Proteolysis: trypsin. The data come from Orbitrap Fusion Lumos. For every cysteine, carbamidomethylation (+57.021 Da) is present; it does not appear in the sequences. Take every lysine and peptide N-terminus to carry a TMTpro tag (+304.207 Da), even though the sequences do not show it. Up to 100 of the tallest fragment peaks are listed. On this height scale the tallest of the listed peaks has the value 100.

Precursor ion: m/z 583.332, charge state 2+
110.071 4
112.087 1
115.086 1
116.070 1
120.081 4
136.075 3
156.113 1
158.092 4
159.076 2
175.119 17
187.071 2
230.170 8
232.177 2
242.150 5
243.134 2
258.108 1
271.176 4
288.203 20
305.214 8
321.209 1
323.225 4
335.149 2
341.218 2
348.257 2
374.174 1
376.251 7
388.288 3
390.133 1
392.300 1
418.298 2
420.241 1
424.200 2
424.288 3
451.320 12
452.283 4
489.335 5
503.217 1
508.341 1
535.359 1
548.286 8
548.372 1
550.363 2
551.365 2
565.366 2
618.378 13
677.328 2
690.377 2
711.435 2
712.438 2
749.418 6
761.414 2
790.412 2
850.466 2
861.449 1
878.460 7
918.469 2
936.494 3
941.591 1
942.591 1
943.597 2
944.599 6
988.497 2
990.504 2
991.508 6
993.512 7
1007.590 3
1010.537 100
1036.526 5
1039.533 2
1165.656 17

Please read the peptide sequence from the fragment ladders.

The precursor at m/z 583.332 with charge 2+ has a neutral mass of 1164.649 Da.

The y series is read from the C-terminus and starts from water plus a proton (19.018):
y1 175.119: +156.101 = R
y2 288.203: +113.084 = L/I
y4 548.286: +260.083 = a gap consistent with E + M
y5 677.328: +129.042 = E
y6 790.412: +113.084 = L/I
Delta (MH+ - last y): 375.24 = A with the terminal +304.21

Series: b; read from: N-terminus; start: a proton (1.007):
b1 376.251: +375.244 = A with the terminal +304.21
b2 489.335: +113.084 = L/I
b3 618.378: +129.043 = E
b4 749.418: +131.040 = M
b5 878.460: +129.042 = E
The whole peptide (MH+ - H2O) lies 269.19 above the last b ion, matching a gap consistent with L/I + R

Matched peptide: AIEMELR. Calculated mass: 1164.650 Da. Note that the steps do not separate L from I.

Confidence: firm, 99%
Fragment annotation:
112.087 → imm R-17
158.092 → y1-17
175.119 → y1
271.176 → y2-17
288.203 → y2
305.214 → whole tag
348.257 → a1
374.174 → int. IEM
376.251 → b1
390.133 → int. EME
489.335 → b2
503.217 → int. IEME
548.286 → y4
618.378 → b3
677.328 → y5
749.418 → b4
790.412 → y6
850.466 → a5
878.460 → b5
1165.656 → precursor